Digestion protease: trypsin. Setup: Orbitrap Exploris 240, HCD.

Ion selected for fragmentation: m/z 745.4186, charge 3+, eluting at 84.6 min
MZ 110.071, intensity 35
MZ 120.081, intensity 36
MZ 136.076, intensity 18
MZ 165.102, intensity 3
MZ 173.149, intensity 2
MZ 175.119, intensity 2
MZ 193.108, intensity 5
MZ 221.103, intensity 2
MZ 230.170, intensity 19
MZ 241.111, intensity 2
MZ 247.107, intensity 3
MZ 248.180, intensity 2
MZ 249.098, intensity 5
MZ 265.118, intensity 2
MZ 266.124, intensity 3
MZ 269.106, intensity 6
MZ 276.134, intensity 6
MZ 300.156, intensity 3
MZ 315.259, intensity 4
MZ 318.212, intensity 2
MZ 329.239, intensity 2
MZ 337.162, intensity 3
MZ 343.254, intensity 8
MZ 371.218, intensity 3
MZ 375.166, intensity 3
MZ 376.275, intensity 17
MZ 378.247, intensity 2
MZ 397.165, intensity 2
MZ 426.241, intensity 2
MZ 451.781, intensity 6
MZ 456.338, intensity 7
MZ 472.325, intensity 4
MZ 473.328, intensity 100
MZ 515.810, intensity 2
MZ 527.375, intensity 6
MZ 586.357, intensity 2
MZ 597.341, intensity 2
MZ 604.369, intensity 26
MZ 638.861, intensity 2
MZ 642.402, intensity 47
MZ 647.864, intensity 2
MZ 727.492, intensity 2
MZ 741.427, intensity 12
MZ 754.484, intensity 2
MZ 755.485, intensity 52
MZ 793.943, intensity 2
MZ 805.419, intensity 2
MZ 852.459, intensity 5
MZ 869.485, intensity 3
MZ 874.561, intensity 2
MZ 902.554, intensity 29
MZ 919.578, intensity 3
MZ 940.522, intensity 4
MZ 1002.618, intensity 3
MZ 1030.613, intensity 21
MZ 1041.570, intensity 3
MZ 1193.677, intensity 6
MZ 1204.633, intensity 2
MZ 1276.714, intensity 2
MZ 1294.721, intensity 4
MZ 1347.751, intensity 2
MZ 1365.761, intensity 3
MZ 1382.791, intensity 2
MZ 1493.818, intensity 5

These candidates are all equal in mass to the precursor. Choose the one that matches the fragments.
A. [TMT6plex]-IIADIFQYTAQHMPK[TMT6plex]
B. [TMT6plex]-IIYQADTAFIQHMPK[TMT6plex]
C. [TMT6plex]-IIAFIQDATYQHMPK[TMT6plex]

[TMT6plex]-IIADIFQYTAQHMPK[TMT6plex], labeled A. The counts of b and y ions that match are 20 for A, 10 for B and 13 for C.

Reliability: firm
Annotated peaks:
mz,ion
110.071,imm H
120.081,imm F
136.076,imm Y
230.170,cleaved tag
241.111,internal-HM-CO
247.107,internal-YT-H2O
265.118,internal-YT
266.124,internal-QH
269.106,internal-HM
276.134,internal-FQ
300.156,internal-IAD
315.259,a1
337.162,internal-AQH
343.254,b1
371.218,y4++
376.275,y1
397.165,internal-QHM
456.338,b2
473.328,y2
527.375,b3
586.357,y3-H2O
604.369,y3
642.402,b4
727.492,a5
741.427,y4
755.485,b5
852.459,y5-NH3
869.485,y5
874.561,a6
902.554,b6
940.522,y6
1002.618,a7
1030.613,b7
1041.570,y7
1193.677,b8
1204.633,y8
1276.714,b9-H2O
1294.721,b9
1347.751,b10-H2O
1365.761,b10
1493.818,b11